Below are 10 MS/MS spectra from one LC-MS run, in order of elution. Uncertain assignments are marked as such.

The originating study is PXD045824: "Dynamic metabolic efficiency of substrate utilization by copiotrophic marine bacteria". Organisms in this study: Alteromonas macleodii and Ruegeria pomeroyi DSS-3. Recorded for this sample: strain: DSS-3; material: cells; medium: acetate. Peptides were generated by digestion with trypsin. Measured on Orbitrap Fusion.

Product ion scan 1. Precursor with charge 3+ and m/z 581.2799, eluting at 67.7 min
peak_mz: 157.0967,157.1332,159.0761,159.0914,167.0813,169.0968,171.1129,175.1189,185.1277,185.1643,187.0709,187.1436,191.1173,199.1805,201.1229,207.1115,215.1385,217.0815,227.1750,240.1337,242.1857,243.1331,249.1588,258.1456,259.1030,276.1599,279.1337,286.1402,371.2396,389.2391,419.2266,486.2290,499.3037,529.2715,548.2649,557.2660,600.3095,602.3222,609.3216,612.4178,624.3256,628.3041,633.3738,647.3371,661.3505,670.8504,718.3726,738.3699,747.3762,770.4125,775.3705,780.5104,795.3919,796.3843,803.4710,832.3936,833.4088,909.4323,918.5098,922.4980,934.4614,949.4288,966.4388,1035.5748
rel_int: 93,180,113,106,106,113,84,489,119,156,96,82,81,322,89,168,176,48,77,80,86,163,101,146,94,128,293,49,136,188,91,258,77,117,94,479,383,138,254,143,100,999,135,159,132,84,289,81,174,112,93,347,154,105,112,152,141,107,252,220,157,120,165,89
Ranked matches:
#1 REAEAAFGNGEGYLEK via the M+1 peak (99%)
Theoretical neutral mass: 1739.8115 Da
Identified fragments: 258.1456 (y2-H2O), 276.1599 (y2), 279.1337 (b5^2), 389.2391 (y3), 486.2290 (b4), 529.2715 (a5), 548.2649 (y10-H2O^2), 557.2660 (b5), 600.3095 (a6), 609.3216 (y5), 628.3041 (b6), 738.3699 (y6), 747.3762 (a7), 775.3705 (b7), 795.3919 (y7), 832.3936 (b8), 909.4323 (y8), 949.4288 (y9-NH3), 966.4388 (y9)

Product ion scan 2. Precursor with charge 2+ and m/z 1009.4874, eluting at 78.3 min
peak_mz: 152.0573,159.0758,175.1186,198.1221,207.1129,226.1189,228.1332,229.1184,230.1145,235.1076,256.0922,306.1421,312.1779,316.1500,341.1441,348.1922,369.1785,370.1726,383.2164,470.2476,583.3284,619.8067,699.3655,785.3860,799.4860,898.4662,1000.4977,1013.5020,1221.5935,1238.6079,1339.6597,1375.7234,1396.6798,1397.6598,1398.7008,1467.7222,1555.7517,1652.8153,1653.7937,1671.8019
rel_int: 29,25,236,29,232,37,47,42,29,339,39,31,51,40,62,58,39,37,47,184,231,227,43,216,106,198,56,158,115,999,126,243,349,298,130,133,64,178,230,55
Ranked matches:
#1 AYLDSAGTPQDISDISAHR via the M+1 peak (99%)
Theoretical neutral mass: 2015.9548 Da
Identified fragments: 159.0758 (internal SA), 175.1186 (y1), 198.1221 (internal PQ-CO), 207.1129 (a2), 226.1189 (internal PQ), 229.1184 (internal LD), 230.1145 (internal AGT), 235.1076 (b2), 312.1779 (y2), 316.1500 (internal LDS), 341.1441 (internal PQD), 348.1922 (b3), 383.2164 (y3), 470.2476 (y4), 583.3284 (y5), 619.8067 (y11^2), 785.3860 (y7), 898.4662 (y8), 1013.5020 (y9), 1221.5935 (y11-NH3), 1238.6079 (y11), 1339.6597 (y12), 1396.6798 (y13), 1467.7222 (y14)

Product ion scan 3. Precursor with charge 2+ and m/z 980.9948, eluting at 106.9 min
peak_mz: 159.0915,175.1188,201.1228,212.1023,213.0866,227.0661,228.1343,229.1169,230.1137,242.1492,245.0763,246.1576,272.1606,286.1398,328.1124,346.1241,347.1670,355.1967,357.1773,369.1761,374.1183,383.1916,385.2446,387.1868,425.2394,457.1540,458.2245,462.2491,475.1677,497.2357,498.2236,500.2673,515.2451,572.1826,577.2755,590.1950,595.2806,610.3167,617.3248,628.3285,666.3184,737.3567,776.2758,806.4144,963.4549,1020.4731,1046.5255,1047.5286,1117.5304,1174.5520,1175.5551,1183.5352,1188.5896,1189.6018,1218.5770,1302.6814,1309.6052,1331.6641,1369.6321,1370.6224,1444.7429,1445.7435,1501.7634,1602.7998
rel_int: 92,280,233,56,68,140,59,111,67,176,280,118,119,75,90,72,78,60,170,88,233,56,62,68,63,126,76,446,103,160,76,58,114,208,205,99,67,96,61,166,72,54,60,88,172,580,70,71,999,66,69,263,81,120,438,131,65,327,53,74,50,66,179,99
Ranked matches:
#1 DLQTGLLTPSQIDDGMVR via the M+2 peak (99%)
Theoretical neutral mass: 1957.9779 Da
Identified fragments: 175.1188 (y1), 201.1228 (a2), 212.1023 (internal QT-H2O), 229.1169 (b2), 230.1137 (internal QT), 242.1492 (internal LQ), 272.1606 (internal TGL), 286.1398 (internal TPS), 357.1773 (b3), 385.2446 (internal TGLL), 458.2245 (b4), 462.2491 (y4), 497.2357 (b5-H2O), 498.2236 (b5-NH3), 515.2451 (b5), 577.2755 (y5), 610.3167 (b6-H2O), 628.3285 (b6), 1020.4731 (y9), 1117.5304 (y10), 1218.5770 (y11), 1331.6641 (y12), 1444.7429 (y13), 1445.7435 (y13 iso1), 1501.7634 (y14), 1602.7998 (y15)

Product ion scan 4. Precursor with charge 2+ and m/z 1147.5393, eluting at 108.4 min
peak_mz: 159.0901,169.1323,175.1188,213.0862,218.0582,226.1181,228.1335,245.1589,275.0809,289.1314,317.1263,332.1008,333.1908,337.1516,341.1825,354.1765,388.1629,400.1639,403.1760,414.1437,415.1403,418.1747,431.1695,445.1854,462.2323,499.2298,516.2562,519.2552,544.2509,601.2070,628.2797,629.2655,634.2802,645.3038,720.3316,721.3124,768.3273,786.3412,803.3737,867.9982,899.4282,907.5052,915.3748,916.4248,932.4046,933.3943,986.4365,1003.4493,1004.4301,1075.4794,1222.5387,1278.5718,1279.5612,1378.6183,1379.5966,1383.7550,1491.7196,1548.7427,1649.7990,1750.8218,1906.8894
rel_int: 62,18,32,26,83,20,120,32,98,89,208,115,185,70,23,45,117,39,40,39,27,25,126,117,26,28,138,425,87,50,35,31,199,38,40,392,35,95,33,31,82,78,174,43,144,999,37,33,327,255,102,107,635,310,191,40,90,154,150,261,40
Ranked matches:
#1 LNC[Carbamidomethyl]GVTTGLVGFAAPDSN[Deamidated]GEWK (99%)
Theoretical neutral mass: 2293.0685 Da
Mass error: -1.9 ppm
Identified fragments: 159.0901 (imm W), 213.0862 (internal PD), 218.0582 (internal C[Carbamidomethyl]G), 228.1335 (b2), 275.0809 (internal NC[Carbamidomethyl]), 317.1263 (internal C[Carbamidomethyl]GV), 332.1008 (internal NC[Carbamidomethyl]G), 333.1908 (y2), 388.1629 (b3), 418.1747 (internal C[Carbamidomethyl]GVT), 431.1695 (internal NC[Carbamidomethyl]GV), 445.1854 (b4), 462.2323 (y3), 516.2562 (a5), 519.2552 (y4), 544.2509 (b5), 601.2070 (internal PDSN[Deamidated]GE), 628.2797 (b6-NH3), 634.2802 (y5), 645.3038 (b6), 721.3124 (y6), 786.3412 (b8-NH3), 803.3737 (b8), 899.4282 (b9-NH3), 915.3748 (y8-H2O), 933.3943 (y8), 986.4365 (y9-H2O), 1004.4301 (y9), 1075.4794 (y10), 1222.5387 (y11), 1279.5612 (y12), 1378.6183 (y13), 1491.7196 (y14), 1548.7427 (y15), 1649.7990 (y16), 1750.8218 (y17), 1906.8894 (y19)

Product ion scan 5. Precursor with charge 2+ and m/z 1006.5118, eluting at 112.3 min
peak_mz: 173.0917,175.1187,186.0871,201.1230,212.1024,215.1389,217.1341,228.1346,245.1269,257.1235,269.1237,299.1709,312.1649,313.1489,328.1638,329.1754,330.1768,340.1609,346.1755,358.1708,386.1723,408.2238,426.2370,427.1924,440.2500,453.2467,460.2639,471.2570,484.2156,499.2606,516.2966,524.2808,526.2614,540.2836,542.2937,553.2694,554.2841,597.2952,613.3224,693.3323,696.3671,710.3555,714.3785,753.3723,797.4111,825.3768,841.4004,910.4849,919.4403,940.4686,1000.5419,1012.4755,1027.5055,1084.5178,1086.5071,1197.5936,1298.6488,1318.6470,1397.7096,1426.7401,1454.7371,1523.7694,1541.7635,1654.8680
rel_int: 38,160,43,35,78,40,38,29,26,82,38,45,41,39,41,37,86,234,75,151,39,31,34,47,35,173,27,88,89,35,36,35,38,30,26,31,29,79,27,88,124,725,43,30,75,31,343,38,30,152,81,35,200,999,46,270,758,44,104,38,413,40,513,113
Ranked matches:
#1 TAGGALSGVTIGSVMPNLD[Dehydrated]GGR (85%)
#2 something else (15%)
Theoretical neutral mass: 2011.0157 Da
Mass error: -3.3 ppm
Identified fragments: 173.0917 (b2), 175.1187 (y1), 186.0871 (internal AGG), 201.1230 (internal LS), 212.1024 (b3-H2O), 215.1389 (internal TI), 228.1346 (internal NL), 257.1235 (internal AGGA), 269.1237 (b4-H2O), 299.1709 (internal GGAL), 330.1768 (a5), 340.1609 (b5-H2O), 358.1708 (b5), 386.1723 (y4), 453.2467 (b6-H2O), 471.2570 (b6), 499.2606 (y5), 540.2836 (b7-H2O), 597.2952 (b8-H2O), 693.3323 (y7-NH3), 696.3671 (b9-H2O), 710.3555 (y7), 714.3785 (b9), 797.4111 (b10-H2O), 841.4004 (y8), 910.4849 (b11-H2O), 940.4686 (y9), 1027.5055 (y10), 1084.5178 (y11), 1197.5936 (y12), 1298.6488 (y13), 1397.7096 (y14), 1454.7371 (y15), 1523.7694 (y16-H2O), 1541.7635 (y16), 1654.8680 (y17)

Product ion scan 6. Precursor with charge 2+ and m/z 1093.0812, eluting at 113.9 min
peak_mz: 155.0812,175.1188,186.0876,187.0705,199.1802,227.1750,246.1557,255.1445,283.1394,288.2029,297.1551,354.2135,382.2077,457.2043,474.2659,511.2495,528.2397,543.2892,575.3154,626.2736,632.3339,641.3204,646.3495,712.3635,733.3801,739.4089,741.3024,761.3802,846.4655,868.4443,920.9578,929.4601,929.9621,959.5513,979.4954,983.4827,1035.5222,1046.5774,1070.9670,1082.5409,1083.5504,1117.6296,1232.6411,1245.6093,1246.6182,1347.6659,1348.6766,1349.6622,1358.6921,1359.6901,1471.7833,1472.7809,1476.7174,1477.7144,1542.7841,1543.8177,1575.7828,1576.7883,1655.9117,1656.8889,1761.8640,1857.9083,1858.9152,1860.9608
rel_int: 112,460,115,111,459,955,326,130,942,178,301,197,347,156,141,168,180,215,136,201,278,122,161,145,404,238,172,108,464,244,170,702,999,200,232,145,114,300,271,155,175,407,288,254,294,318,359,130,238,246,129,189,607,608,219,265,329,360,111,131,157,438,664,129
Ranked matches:
#1 ILVPGQVEDDASILTGTGEIR via the M+2 peak (98%)
Theoretical neutral mass: 2182.1481 Da
Identified fragments: 155.0812 (internal PG), 175.1188 (y1), 186.0876 (internal GQ), 187.0705 (internal DA), 199.1802 (a2), 227.1750 (b2), 283.1394 (internal PGQ), 288.2029 (y2), 382.2077 (internal VPGQ), 474.2659 (y4), 511.2495 (internal PGQVE), 575.3154 (y5), 626.2736 (internal PGQVED), 632.3339 (y6), 733.3801 (y7), 846.4655 (y8), 920.9578 (y18-NH3^2), 929.4601 (y18^2), 929.9621 (y18^2 iso1), 959.5513 (y9), 1035.5222 (y20^2), 1046.5774 (y10), 1083.5504 (p-NH3^2), 1117.6296 (y11), 1232.6411 (y12), 1347.6659 (y13), 1348.6766 (y13 iso1), 1476.7174 (y14), 1477.7144 (y14 iso1), 1575.7828 (y15), 1576.7883 (y15 iso1), 1857.9083 (y18), 1858.9152 (y18 iso1)

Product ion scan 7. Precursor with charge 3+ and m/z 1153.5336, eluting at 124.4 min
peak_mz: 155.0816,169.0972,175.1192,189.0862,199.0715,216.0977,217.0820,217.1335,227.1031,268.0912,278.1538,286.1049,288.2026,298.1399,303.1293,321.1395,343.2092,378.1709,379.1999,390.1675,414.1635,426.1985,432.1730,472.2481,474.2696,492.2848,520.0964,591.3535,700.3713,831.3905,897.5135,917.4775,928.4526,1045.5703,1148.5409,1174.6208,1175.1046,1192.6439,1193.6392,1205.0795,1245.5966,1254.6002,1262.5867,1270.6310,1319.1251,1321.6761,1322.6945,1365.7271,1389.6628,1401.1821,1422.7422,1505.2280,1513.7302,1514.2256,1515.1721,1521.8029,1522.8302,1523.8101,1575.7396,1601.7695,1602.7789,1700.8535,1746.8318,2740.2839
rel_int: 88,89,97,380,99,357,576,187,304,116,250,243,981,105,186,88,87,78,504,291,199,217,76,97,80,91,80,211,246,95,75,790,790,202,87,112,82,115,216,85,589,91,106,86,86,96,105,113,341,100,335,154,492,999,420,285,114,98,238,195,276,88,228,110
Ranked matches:
#1 DTSQPEYLEAQIAEHGLWGSPGYPMPEADIR via the M+1 peak (80%)
#2 DTSQPEYLEAQ[Deamidated]IAEHGLWGSPGYPMPEADIR (5%)
Identified fragments (top candidate): 155.0816 (internal PG), 175.1192 (y1), 189.0862 (a2), 199.0715 (b2-H2O), 216.0977 (internal SQ), 217.0820 (b2), 227.1031 (internal PE), 286.1049 (b3-H2O), 288.2026 (y2), 298.1399 (internal PEA), 390.1675 (internal PEY), 414.1635 (b4-H2O), 432.1730 (b4), 474.2696 (y4), 700.3713 (y6), 831.3905 (y7), 928.4526 (y8), 1148.5409 (y10), 1245.5966 (y11), 1262.5867 (y23^2), 1319.1251 (y24^2), 1389.6628 (y13), 1505.2280 (y27-NH3^2), 1513.7302 (y27^2), 1514.2256 (y27^2 iso1), 1575.7396 (b14), 2740.2839 (b25-H2O)

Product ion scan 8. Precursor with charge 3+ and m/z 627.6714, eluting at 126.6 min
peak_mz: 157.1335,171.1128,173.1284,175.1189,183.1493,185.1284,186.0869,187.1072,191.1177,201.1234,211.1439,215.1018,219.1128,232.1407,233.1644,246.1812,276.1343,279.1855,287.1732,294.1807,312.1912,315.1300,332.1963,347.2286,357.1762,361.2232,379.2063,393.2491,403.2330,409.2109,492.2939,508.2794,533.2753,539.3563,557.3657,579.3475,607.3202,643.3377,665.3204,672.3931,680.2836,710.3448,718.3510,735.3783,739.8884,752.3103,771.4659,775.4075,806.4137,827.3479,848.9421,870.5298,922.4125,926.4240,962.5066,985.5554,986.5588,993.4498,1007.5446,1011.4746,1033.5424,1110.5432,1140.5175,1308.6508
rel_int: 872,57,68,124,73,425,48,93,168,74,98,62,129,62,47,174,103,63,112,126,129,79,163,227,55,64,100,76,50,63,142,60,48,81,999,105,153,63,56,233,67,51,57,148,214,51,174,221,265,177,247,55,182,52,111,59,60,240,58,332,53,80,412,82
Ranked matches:
#1 ALFAGIDSVDVVDPLTVK and a sodium ion in place of a proton (+21.982 Da), position not fixed by the fragments (90%)
Identified fragments: 157.1335 (a2), 171.1128 (internal GI), 173.1284 (internal TV-CO), 183.1493 (internal PL-CO), 185.1284 (b2), 187.1072 (internal SV), 191.1177 (internal FA-CO), 201.1234 (internal TV), 211.1439 (internal PL), 215.1018 (internal VD), 219.1128 (internal FA), 246.1812 (y2), 276.1343 (internal FAG), 279.1855 (y5^2), 294.1807 (internal PLT-H2O), 312.1912 (internal PLT), 332.1963 (b3), 347.2286 (y3), 357.1762 (internal AGID), 403.2330 (b4), 539.3563 (y5-H2O), 557.3657 (y5), 672.3931 (y6), 739.8884 (y14^2), 771.4659 (y7), 848.9421 (y16^2), 870.5298 (y8), 1007.5446 (y9), 1011.4746 (b10), 1110.5432 (b11)

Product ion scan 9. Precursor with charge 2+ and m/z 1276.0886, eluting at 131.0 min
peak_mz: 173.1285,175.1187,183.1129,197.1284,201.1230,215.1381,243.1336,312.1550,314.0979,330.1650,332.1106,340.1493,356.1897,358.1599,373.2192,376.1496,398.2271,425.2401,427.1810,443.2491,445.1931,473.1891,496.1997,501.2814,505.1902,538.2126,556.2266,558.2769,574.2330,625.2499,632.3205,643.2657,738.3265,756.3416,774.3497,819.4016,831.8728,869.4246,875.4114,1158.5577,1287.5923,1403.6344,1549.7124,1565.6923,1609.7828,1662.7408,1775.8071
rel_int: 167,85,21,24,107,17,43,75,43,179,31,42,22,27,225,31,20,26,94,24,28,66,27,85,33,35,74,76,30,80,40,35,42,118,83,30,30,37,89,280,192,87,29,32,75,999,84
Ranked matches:
#1 SIELDDTLPYDEPWGWMQPTR via the M+2 peak (99%)
Theoretical neutral mass: 2548.1580 Da
Identified fragments: 173.1285 (a2), 175.1187 (y1), 183.1129 (b2-H2O), 197.1284 (internal TL-H2O), 201.1230 (b2), 215.1381 (internal TL), 243.1336 (internal IE), 312.1550 (b3-H2O), 314.0979 (internal DDT-H2O), 330.1650 (b3), 332.1106 (internal DDT), 340.1493 (internal ELD-H2O), 356.1897 (y3-NH3), 358.1599 (internal ELD), 373.2192 (y3), 376.1496 (internal PYD), 425.2401 (b4-H2O), 443.2491 (b4), 445.1931 (internal LDDT), 473.1891 (internal ELDD), 501.2814 (y4), 505.1902 (internal PYDE), 558.2769 (b5), 632.3205 (y5), 756.3416 (b7-H2O), 774.3497 (b7), 831.8728 (y13^2), 869.4246 (b8-H2O), 875.4114 (y7), 1158.5577 (y9), 1287.5923 (y10), 1565.6923 (y12), 1662.7408 (y13), 1775.8071 (y14)

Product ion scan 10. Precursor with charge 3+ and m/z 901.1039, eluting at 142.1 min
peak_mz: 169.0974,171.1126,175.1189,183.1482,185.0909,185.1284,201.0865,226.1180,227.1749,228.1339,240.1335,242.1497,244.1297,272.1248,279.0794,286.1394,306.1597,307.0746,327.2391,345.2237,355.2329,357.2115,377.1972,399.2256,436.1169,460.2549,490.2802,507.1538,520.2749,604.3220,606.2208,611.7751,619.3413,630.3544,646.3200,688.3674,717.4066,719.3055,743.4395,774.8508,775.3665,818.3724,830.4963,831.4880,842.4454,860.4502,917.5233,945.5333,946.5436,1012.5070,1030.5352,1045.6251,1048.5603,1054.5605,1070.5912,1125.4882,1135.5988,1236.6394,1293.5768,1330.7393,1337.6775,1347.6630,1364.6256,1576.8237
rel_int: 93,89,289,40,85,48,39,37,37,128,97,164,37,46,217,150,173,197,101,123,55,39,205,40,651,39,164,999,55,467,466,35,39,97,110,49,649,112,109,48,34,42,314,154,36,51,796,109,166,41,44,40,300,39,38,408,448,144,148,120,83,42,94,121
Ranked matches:
#1 C[Pyro-carbamidomethyl]YEAVLDKYPAATTSMSLLNLAMR (75%)
#2 something else (25%)
Identified fragments: 169.0974 (internal PA), 171.1126 (internal AV), 175.1189 (y1), 185.1284 (internal LA), 201.0865 (internal EA), 227.1749 (internal LL), 228.1339 (internal LN), 240.1335 (internal PAA), 244.1297 (internal DK), 279.0794 (a2), 306.1597 (y2), 307.0746 (b2), 357.2115 (internal LDK), 377.1972 (y3), 399.2256 (internal AVLD), 436.1169 (b3), 460.2549 (internal KYPA), 490.2802 (y4), 507.1538 (b4), 520.2749 (internal LDKY), 604.3220 (y5), 606.2208 (b5), 611.7751 (b10^2), 717.4066 (y6), 719.3055 (b6), 774.8508 (b14-H2O^2), 818.3724 (b15-H2O^2), 830.4963 (y7), 917.5233 (y8), 1048.5603 (y9), 1125.4882 (b9), 1135.5988 (y10), 1236.6394 (y11), 1293.5768 (b11), 1337.6775 (y12), 1364.6256 (b12), 1576.8237 (y15)